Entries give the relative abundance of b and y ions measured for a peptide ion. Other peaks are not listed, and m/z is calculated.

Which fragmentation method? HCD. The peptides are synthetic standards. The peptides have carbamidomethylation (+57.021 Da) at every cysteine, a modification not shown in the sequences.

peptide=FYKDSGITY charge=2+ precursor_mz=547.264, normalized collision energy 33
182.081 100 [y_1]
283.129 70 [y_2]
311.139 5 [b_2]
392.198 12 [y_7(2+)]
439.234 2 [b_3]
456.727 5 [b_8(2+)]
554.261 10 [b_4]
641.293 3 [b_5]
655.293 2 [y_6]
698.314 19 [b_6]
783.388 21 [y_7]
811.398 21 [b_7]
912.446 5 [b_8]
946.452 3 [y_8]

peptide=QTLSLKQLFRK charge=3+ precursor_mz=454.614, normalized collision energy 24
147.113 4 [y_1]
225.645 1 [y_3(2+)]
230.114 9 [b_2]
282.187 4 [y_4(2+)]
303.214 3 [y_2]
343.198 1 [b_3]
346.216 18 [y_5(2+)]
400.237 3 [b_7(2+)]
410.264 22 [y_6(2+)]
450.282 33 [y_3]
466.806 22 [y_7(2+)]
510.322 100 [y_8(2+)]
543.314 2 [b_5]
563.366 31 [y_4]
566.864 91 [y_9(2+)]
608.364 12 [b_10(2+)]
617.388 41 [y_10(2+)]
671.409 5 [b_6]
691.425 26 [y_5]
819.520 2 [y_6]

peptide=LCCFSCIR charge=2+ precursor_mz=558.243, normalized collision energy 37
175.119 17 [y_1]
274.122 17 [b_2]
288.203 5 [y_2]
434.153 2 [b_3]
448.234 9 [y_3]
501.701 3 [y_7(2+)]
535.266 38 [y_4]
682.334 57 [y_5]
842.365 100 [y_6]
1002.395 21 [y_7]

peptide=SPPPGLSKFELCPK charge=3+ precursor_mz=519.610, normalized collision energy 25
185.092 13 [b_2]
244.166 2 [y_2]
282.145 2 [b_3]
517.280 1 [y_4]
589.816 1 [y_10(2+)]
638.342 17 [y_11(2+)]
686.868 100 [y_12(2+)]
735.395 1 [y_13(2+)]
793.391 1 [y_6]

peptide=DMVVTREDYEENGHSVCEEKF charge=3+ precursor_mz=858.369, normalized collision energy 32
166.086 29 [y_1]
247.075 100 [b_2]
294.181 83 [y_2]
346.143 43 [b_3]
423.224 21 [y_3]
518.232 17 [y_8(2+)]
712.297 21 [y_5]
769.825 14 [b_13(2+)]
838.354 48 [b_14(2+)]
881.870 76 [b_15(2+)]
898.398 43 [y_7]
931.405 26 [b_16(2+)]
946.430 57 [b_8]
1011.420 29 [b_17(2+)]
1035.456 14 [y_8]
1064.948 14 [y_17(2+)]
1075.941 67 [b_18(2+)]
1109.493 21 [b_9]
1140.463 69 [b_19(2+)]
1238.536 24 [b_10]
1367.578 14 [b_11]
1538.643 14 [b_13]

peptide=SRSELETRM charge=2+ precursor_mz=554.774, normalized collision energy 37
150.058 17 [y_1]
244.140 17 [b_2]
306.159 3 [y_2]
331.172 7 [b_3]
407.207 77 [y_3]
460.215 33 [b_4]
480.249 30 [b_8(2+)]
511.258 3 [y_8(2+)]
536.250 17 [y_4]
573.299 30 [b_5]
649.334 30 [y_5]
702.342 100 [b_6]
778.376 17 [y_6]
803.389 13 [b_7]
865.408 73 [y_7]

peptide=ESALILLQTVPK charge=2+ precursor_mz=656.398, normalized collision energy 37
147.113 13 [y_1]
217.082 11 [b_2]
244.166 100 [y_2]
288.119 56 [b_3]
343.234 11 [y_3]
401.203 21 [b_4]
444.282 12 [y_4]
514.287 8 [b_5]
572.340 13 [y_5]
627.371 4 [b_6]
685.424 27 [y_6]
798.508 32 [y_7]
911.592 18 [y_8]
1024.677 4 [y_9]
1095.714 2 [y_10]

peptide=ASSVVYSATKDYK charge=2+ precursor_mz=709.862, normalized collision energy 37
147.113 14 [y_1]
159.076 13 [b_2]
246.108 14 [b_3]
310.176 44 [y_2]
345.177 29 [b_4]
425.203 23 [y_3]
444.245 6 [b_5]
488.243 2 [y_8(2+)]
537.777 2 [y_9(2+)]
553.298 23 [y_4]
654.346 25 [y_5]
725.383 20 [y_6]
765.378 22 [b_8]
812.415 62 [y_7]
975.478 100 [y_8]
1074.547 52 [y_9]
1109.547 6 [b_11]
1173.615 3 [y_10]
1260.647 3 [y_11]

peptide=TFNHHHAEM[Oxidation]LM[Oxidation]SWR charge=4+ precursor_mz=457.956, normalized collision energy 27
175.119 9 [y_1]
249.123 4 [b_2]
298.136 3 [y_4(2+)]
325.479 3 [b_8(3+)]
361.198 18 [y_2]
374.491 20 [b_9(3+)]
387.675 3 [b_6(2+)]
423.194 4 [b_7(2+)]
448.230 81 [y_3]
487.715 37 [b_8(2+)]
489.552 2 [y_11(3+)]
500.225 6 [b_4]
527.566 8 [y_12(3+)]
528.236 3 [y_8(2+)]
552.234 8 [b_13(3+)]
561.233 100 [b_9(2+)]
576.589 4 [y_13(3+)]
595.266 20 [y_4]
617.775 31 [b_10(2+)]
637.284 4 [b_5]
708.350 2 [y_5]
774.343 2 [b_6]

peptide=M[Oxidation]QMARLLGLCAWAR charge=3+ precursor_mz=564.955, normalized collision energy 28
175.119 9 [y_1]
246.156 5 [y_2]
252.140 2 [y_4(2+)]
276.101 18 [b_2]
317.644 7 [b_5(2+)]
332.155 14 [y_5(2+)]
374.186 13 [b_6(2+)]
388.697 5 [y_6(2+)]
407.142 5 [b_3]
430.728 6 [b_7(2+)]
432.235 16 [y_3]
459.238 12 [b_8(2+)]
503.272 30 [y_4]
515.780 3 [b_9(2+)]
595.796 3 [b_10(2+)]
608.343 7 [y_10(2+)]
634.280 3 [b_5]
643.861 46 [y_11(2+)]
663.303 50 [y_5]
709.381 100 [y_12(2+)]
747.364 9 [b_6]
773.411 25 [y_13(2+)]
776.387 6 [y_6]
833.409 35 [y_7]
860.448 5 [b_7]
917.470 12 [b_8]
946.493 4 [y_8]
1030.554 6 [b_9]
1059.577 1 [y_9]

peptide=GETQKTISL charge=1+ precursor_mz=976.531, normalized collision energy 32
187.071 30 [b_2]
288.119 25 [b_3]
416.178 20 [b_4]
544.273 23 [b_5]
561.361 29 [y_5]
645.320 100 [b_6]
758.404 54 [b_7]
845.436 18 [b_8]

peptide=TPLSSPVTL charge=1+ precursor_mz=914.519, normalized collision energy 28
199.108 8 [b_2]
233.150 17 [y_2]
312.192 21 [b_3]
332.218 2 [y_3]
399.224 18 [b_4]
429.271 100 [y_4]
486.256 55 [b_5]
516.303 26 [y_5]
583.309 6 [b_6]
603.335 8 [y_6]
682.377 43 [b_7]
716.419 3 [y_7]
783.425 20 [b_8]
813.472 12 [y_8]